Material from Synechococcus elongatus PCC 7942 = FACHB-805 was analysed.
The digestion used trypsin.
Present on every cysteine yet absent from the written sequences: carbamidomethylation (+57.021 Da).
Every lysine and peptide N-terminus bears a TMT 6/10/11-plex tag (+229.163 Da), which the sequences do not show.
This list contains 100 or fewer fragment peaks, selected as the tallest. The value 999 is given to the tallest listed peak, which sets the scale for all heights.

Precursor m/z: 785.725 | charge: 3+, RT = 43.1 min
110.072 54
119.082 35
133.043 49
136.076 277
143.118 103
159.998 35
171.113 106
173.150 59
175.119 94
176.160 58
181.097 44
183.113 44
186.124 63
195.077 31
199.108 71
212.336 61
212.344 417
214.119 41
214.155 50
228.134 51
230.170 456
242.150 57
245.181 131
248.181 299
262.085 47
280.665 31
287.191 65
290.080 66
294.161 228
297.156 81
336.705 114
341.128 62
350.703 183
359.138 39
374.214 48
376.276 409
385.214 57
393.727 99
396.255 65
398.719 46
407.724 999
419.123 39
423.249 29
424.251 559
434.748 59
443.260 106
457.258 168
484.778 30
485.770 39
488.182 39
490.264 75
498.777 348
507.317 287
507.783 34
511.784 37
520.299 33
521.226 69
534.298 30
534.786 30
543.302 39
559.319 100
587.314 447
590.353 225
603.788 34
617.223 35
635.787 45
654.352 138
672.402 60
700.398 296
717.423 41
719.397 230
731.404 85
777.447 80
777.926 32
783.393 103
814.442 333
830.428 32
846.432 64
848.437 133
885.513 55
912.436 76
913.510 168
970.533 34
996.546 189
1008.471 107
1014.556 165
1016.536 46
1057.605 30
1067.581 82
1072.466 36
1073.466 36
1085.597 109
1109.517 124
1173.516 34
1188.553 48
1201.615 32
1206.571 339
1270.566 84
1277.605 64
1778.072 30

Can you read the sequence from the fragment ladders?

For precursor m/z 785.725 and charge 3+: neutral mass 2354.153 Da.

The y series goes from the C-terminus, and its starting value is water plus a proton (19.018):
y1 376.276: +357.258 = K(+229.16)
y2 507.317: +131.041 = M
y3 654.352: +147.035 = M(+15.99)
y4 783.393: +129.041 = E
y5 912.436: +129.043 = E
y6 1072.466: +160.030 = C(+57.02)
y7 1173.516: +101.050 = T
y8 1270.566: +97.050 = P
Mass difference, last y ion to MH+: 1084.59 = a gap of unknown composition

b ladder (N-terminus first), start = proton (1.007):
b1 287.191: +286.184 = G with the terminal +229.16
b2 424.251: +137.060 = H
b3 587.314: +163.063 = Y
b4 700.398: +113.084 = L/I
b5 814.442: +114.044 = N
b6 913.510: +99.068 = V
b7 1014.556: +101.046 = T
b8 1085.597: +71.041 = A

The matched peptide is GHYLNVTAPTCEEM(+15.99)MK, calculated mass 2354.147 Da. Note that the steps do not separate L from I.

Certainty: 98%
Fragment ions: y1 376.276; y2 507.317; y3 654.352; y4 783.393; y5 912.436; y6 1072.466; y7 1173.516; y8 1270.566; y8++ 635.787; b1 287.191; b2 424.251; b3 587.314; b3++ 294.161; b4 700.398; b4++ 350.703; b5 814.442; b5++ 407.724; b6 913.510; b6++ 457.258; b7 1014.556; b7++ 507.783; b8 1085.597; b8++ 543.302; y3-CH4SO 590.353; y4-CH4SO 719.397; y5-CH4SO 848.437; y6-CH4SO 1008.471; y7-CH4SO 1109.517; y8-CH4SO 1206.571; y8-CH4SO++ 603.788; y9-CH4SO 1277.605; b5-H2O++ 398.719; b7-H2O 996.546; b7-H2O++ 498.777; b8-H2O 1067.581; b8-H2O++ 534.298; b8-NH3++ 534.786; a2 396.255; a3 559.319; a4 672.402; a6 885.513; a8 1057.605; int. PT-CO 171.113; int. PT-H2O 181.097; int. NV-CO 186.124; int. PT 199.108; int. NV 214.119; int. LN 228.134; int. TC 262.085; int. CE 290.080; int. PTC-H2O 341.128; int. PTC 359.138; int. CEE 419.123; int. PTCE 488.182; int. YLNV 490.264; int. PTCEE 617.223; immonium H 110.072; immonium C(cam) 133.043; immonium Y 136.076; intact tag 230.170; y6 M+1 1073.466